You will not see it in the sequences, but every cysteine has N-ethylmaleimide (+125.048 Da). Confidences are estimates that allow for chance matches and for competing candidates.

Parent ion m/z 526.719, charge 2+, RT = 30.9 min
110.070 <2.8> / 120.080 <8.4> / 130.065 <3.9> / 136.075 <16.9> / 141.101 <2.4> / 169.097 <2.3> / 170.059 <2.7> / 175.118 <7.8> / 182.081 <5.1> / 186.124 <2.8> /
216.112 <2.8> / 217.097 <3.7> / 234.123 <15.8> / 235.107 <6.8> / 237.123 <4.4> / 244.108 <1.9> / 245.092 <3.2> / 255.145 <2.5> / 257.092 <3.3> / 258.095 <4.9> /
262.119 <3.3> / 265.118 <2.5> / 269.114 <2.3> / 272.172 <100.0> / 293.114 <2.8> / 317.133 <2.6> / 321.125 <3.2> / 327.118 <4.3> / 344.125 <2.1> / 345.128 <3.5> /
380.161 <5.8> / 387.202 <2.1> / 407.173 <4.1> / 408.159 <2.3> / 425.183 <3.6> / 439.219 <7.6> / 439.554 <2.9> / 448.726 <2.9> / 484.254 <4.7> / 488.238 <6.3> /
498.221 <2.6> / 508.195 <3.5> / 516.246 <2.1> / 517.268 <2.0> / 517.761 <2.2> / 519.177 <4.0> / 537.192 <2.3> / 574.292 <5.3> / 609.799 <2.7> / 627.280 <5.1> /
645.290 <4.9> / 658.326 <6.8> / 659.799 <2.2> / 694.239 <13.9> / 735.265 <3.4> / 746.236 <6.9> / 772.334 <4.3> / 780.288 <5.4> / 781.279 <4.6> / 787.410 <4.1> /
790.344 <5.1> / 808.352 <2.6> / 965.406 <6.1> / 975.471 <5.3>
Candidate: N[Ammonia-loss]FYEEDPR - 75%
Measured neutral mass: 1051.423 Da
Fragment annotation:
175.118 y1
272.172 y2
387.202 y3
516.246 y4
645.290 y5
808.352 y6
245.092 b2
408.159 b3
537.192 b4
781.279 b6
255.145 y2-17
627.280 y5-18
790.344 y6-18
217.097 a2
380.161 a3
265.118 int YE-28
293.114 int YE
120.080 imm F
136.075 imm Y

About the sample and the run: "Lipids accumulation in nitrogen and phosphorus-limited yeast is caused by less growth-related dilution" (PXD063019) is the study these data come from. The study covers Yarrowia lipolytica and Rhodotorula toruloides. Sample conditions: strain: IFO0880; material: cells; method: label-free data-dependent acquisition, Orbitrap Fusion Lumos. Peptides were generated by digestion with trypsin. The peptide ions were fragmented by HCD.